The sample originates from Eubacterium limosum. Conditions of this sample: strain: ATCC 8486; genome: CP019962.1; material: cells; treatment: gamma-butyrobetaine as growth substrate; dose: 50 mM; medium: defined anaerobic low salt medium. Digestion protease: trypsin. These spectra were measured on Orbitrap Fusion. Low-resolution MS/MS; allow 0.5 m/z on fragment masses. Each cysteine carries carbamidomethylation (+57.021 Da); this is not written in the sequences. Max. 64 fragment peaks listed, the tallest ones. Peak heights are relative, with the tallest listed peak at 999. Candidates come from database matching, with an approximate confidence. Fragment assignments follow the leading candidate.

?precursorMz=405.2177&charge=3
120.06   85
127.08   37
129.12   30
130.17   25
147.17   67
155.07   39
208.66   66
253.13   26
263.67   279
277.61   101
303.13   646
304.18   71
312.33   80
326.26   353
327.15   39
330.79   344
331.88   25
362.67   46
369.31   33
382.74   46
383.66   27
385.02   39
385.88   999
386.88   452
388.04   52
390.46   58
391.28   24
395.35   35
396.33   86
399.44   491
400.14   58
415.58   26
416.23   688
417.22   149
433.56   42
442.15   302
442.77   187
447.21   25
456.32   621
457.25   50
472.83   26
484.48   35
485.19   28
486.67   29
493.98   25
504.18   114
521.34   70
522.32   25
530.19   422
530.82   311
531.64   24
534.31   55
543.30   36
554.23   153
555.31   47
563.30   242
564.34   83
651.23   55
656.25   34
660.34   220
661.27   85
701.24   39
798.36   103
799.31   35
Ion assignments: 147.17 -> y1 +K | 303.13 -> y3 +GV | 416.23 -> y4 +L | 563.30 -> y5 +F | 660.34 -> y6 +P | 330.79 -> y6^2+ | 472.83 -> y8^2+ +HF | 530.19 -> y9^2+ +D | 155.07 -> b2 +GP | 554.23 -> b5 +DHF | 277.61 -> b5^2+ | 651.23 -> b6 +P | 326.26 -> b6^2+ | 798.36 -> b7 +F | 456.32 -> b8^2+ +L | 534.31 -> b10^2+ +GV | 127.08 -> a2 | 120.06 -> immonium F | 417.22 -> y4 13C | 555.31 -> b5 13C | 564.34 -> y5 13C | 661.27 -> y6 13C | 799.31 -> b7 13C
Best hit: GPDHFPFLGVK, 0.98
PTMs: none
Precursor error: +1.7 ppm
Explained intensity: 51%
Order not shown by the fragments: G1-P2, H4-F5, G9-V10